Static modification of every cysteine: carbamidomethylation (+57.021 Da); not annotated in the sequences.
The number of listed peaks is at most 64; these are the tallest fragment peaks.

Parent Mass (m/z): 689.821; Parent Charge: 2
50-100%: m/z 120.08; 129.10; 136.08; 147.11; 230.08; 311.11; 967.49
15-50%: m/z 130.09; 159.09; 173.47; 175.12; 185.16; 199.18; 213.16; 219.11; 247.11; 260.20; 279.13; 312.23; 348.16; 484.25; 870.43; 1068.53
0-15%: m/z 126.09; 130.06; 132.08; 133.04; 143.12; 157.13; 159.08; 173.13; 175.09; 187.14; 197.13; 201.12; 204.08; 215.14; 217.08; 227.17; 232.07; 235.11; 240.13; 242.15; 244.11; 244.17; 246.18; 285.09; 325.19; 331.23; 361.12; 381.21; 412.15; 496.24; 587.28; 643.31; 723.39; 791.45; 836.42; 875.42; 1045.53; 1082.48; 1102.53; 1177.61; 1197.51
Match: YM(ox)TPGGIFDAYK
Match probability: 99%
Bond coverage: 7 of 11
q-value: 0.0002
Neutral mass: 1377.627 Da
Peaks accounted for: {"y1": 147.11, "y3": 381.21, "y4": 496.24, "y5": 643.31, "y8": 870.43, "y9": 967.49, "y9++": 484.25, "y10": 1068.53, "b2": 311.11, "b3": 412.15, "y1-H2O": 129.10, "y1-NH3": 130.09, "b2-CH4SO": 247.11, "b3-CH4SO": 348.16, "int(PGGI)": 325.19, "int(PGGIFD)": 587.28, "imm F": 120.08, "imm Y": 136.08}

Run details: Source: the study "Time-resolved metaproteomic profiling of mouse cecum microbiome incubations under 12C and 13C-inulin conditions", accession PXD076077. Proteolytic enzyme: trypsin. Which instrument and fragmentation? Orbitrap Fusion and HCD.